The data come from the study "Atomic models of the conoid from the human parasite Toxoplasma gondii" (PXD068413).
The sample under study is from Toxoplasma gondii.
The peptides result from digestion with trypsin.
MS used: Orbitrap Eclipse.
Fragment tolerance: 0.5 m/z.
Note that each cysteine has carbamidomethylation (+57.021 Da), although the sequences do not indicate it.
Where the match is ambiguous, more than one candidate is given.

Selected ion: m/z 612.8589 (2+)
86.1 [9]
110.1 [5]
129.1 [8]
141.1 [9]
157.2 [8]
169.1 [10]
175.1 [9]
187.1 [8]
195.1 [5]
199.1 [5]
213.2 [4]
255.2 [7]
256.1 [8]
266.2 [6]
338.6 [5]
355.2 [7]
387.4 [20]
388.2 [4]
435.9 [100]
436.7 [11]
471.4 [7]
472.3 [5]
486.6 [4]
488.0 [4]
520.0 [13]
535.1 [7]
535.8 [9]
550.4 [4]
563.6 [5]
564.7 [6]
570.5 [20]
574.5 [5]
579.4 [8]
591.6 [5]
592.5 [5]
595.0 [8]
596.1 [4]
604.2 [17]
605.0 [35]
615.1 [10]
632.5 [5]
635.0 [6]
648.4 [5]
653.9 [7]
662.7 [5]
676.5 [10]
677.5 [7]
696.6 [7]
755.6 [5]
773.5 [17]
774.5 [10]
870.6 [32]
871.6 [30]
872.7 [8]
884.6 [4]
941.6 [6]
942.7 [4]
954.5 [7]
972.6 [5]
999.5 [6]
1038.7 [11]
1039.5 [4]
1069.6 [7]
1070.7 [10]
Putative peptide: VSPAPPPYLKR
Confidence: 99%
Not ruled out: nothing close
Mods: none
Elemental formula: C58H93N15O14
Monoisotopic mass: 1223.7026 Da
Precursor mass error: +0.5 ppm
Bond coverage: 7 of 10
Source protein: Dihydrolipoamide acetyltransferase component of pyruvate dehydrogenase complex (PDHE2, S8GMY7)
Order not fixed by the main ion series: V1-S2, Y8-K10
Peak annotations:
86.1,imm L/I
157.2,y1-18
169.1,b2-18
175.1,y1
187.1,b2
256.1,a3
266.2,b3-18
355.2,b4
387.4,y6(2+)
435.9,y7(2+)
471.4,y8(2+)
520.0,y9(2+)
579.4,y4
604.2,parent-18(2+)
676.5,y5
773.5,y6
774.5,y6 isotope
870.6,y7
941.6,y8
942.7,y8 isotope
1038.7,y9
1039.5,y9 isotope